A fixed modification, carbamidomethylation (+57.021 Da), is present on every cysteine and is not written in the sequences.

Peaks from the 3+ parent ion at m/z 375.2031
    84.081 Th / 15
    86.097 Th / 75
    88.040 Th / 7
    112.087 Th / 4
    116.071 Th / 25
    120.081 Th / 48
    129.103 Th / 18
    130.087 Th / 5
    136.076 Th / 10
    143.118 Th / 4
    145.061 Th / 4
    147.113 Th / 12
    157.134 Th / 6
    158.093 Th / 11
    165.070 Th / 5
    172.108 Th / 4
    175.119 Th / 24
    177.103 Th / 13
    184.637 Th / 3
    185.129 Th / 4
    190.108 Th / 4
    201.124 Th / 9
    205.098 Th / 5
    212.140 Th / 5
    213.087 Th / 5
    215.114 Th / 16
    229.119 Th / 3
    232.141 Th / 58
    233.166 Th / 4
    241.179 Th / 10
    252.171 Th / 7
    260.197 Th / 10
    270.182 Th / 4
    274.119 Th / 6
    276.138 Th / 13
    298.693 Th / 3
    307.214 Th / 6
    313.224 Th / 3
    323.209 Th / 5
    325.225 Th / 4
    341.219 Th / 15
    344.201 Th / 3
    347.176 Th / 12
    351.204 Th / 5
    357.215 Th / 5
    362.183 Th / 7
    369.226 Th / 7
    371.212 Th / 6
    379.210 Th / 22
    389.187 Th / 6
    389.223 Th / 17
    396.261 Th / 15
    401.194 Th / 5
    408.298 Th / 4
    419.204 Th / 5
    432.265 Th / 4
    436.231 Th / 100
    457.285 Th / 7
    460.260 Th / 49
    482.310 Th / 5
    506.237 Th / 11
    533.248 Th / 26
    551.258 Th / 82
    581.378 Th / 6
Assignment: M(+15.99)KLAIN(+0.98)GFGR, probability 99%
PTMs: oxidation on M1 and deamidation on N6
Molecular formula: C49H82N14O14S
Theoretical neutral mass: 1122.5856 Da
Mass error: +1.7 ppm
Cleavages seen: 8 of 9
Fragment ions: y4 (436.231) | y5 (551.258) | Imm-L/I (86.097) | y2 (232.141) | b4 (460.260) | Imm-F (120.081) | y1 (175.119) | y3 (379.210) | b3 (389.223) | y2-NH3 (215.114) | Imm-K-NH3 (84.081) | b4-CH4SO (396.261) | int GF-CO (177.103) | b2 (276.138) | y1-NH3 (158.093) | int IN(+0.98)-CO (201.124) | y3-NH3 (362.183) | b3-H2O (371.212) | int LA-CO (157.134) | int GF (205.098) | y4-NH3 (419.204) | b2-CH4SO (212.140) | a4 (432.265) | int LA (185.129) | Imm-R-NH3 (112.087) | y3++ (190.108) | b3-CH4SO (325.225) | int IN(+0.98) (229.119) | int KLA (313.224)

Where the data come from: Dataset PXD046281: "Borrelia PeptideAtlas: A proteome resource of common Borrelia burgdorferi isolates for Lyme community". The analysed material came from Borreliella burgdorferi. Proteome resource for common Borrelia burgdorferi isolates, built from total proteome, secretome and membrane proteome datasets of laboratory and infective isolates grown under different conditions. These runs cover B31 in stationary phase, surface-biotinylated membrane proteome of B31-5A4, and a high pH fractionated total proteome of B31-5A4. Conditions of this sample: run type: fraction series; strain: B31-5A4; extract: total proteome, high pH reversed-phase fractionation; fraction: fraction 12.